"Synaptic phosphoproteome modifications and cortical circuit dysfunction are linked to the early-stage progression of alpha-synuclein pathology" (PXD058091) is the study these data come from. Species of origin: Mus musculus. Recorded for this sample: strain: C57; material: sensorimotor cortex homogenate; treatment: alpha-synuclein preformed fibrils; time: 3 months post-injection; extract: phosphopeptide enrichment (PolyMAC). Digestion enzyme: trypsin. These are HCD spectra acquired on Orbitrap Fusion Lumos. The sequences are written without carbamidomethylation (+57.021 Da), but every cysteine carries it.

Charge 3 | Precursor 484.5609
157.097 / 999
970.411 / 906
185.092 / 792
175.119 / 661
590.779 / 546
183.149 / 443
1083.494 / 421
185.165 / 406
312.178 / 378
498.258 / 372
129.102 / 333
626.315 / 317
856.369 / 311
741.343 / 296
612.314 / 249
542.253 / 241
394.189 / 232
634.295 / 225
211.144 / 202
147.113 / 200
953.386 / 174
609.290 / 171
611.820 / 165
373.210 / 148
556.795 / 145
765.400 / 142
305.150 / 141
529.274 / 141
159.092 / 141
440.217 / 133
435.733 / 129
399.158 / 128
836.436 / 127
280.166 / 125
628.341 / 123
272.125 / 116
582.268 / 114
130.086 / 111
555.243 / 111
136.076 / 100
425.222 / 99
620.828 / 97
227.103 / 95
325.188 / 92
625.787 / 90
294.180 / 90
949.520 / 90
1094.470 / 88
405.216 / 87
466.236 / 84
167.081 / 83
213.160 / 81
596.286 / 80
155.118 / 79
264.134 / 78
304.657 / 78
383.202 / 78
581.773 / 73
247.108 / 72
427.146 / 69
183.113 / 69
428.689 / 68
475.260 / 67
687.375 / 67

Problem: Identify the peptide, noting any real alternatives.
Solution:
1) SPSPLNDDQWHR (prob. 0.99)

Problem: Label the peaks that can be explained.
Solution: y1 (175.12), y2 (312.18), y3 (498.26), y4 (626.32), y5 (741.34), y6 (856.37), y6²⁺ (428.69), y7 (970.41), y8 (1083.49), y8²⁺ (542.25), y9²⁺ (590.78), y9³⁺ (394.19), y10²⁺ (634.30), b2 (185.09), b3 (272.13), y4-NH3 (609.29), y4-NH3²⁺ (305.15), y7-NH3 (953.39), y9-H2O²⁺ (581.77), y9-NH3²⁺ (582.27), y10-NH3²⁺ (625.79), b2-H2O (167.08), a2 (157.10), int PL-CO (183.15), int PL (211.14), int PLN (325.19), int PLND (440.22), int PLNDD (555.24), imm(W) (159.09)
Another precursor seems to contribute: VIQYLAHVASSHK (3+), giving y1 (147.11), b2 (213.16), y5 (529.27), y6 (628.34), y7 (765.40), y8 (836.44), y9 (949.52)